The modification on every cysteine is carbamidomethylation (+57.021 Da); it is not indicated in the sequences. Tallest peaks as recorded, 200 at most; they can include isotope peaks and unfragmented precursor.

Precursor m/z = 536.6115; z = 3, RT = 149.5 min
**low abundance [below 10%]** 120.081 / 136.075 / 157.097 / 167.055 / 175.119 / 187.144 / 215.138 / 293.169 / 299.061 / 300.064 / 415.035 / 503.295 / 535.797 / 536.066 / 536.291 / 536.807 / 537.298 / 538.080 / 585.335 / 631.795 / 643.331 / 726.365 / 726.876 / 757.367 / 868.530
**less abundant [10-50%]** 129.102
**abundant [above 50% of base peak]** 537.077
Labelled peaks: 175.119 is y1, 585.335 is y5, 293.169 is y5(2+), 868.530 is y8, 503.295 is y9(2+), 726.365 is y13(2+), 157.097 is b2, 129.102 is a2
Match: GVAMDEHGLIPEALR - 45%; else GVAMDEHGIIPEALR - 45%
These differ only by I and L, which have the same mass.

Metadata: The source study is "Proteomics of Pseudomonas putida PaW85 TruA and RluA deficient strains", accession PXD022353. Material from Pseudomonas putida KT2440 was analysed. Proteolysis: trypsin. The mass spectrometer was LTQ Orbitrap XL.